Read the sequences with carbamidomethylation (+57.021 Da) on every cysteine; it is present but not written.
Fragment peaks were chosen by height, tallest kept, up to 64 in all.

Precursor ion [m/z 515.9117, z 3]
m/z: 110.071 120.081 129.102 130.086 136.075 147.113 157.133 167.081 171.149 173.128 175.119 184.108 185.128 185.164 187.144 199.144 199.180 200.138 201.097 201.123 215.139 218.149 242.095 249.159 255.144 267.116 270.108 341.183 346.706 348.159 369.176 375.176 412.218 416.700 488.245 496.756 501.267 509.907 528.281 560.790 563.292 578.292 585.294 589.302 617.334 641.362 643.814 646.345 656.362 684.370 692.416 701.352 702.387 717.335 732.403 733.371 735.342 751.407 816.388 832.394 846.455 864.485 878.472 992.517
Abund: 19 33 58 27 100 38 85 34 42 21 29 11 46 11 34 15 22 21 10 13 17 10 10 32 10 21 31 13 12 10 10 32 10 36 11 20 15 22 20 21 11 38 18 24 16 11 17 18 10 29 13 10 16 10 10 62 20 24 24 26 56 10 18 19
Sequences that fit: {"QMMYNGELRFEK": "secure"}
PTMs: none
Elemental formula: C67H104N18O20S2
Backbone bonds with an ion: 6 of 11
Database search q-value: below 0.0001
Taxon: Nasonia vitripennis
Neutral mass: 1544.713 Da
Peak identities:
- y1+, 147.113
- y5+, 692.416
- y5++, 346.706
- y7+, 878.472
- y8+, 992.517
- y8++, 496.756
- y9++, 578.292
- y10++, 643.814
- y1-H2O+, 129.102
- y1-NH3+, 130.086
- y8-NH3++, 488.245
- b2-H2O+, 242.095
- precursor-H2O+++, 509.907
- imm(F), 120.081
- imm(Y), 136.075

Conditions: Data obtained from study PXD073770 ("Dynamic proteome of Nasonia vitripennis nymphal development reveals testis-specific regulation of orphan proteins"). The sample was sourced from Nasonia vitripennis. Protease for the digest: trypsin. What were the spectra measured on? Q Exactive HF.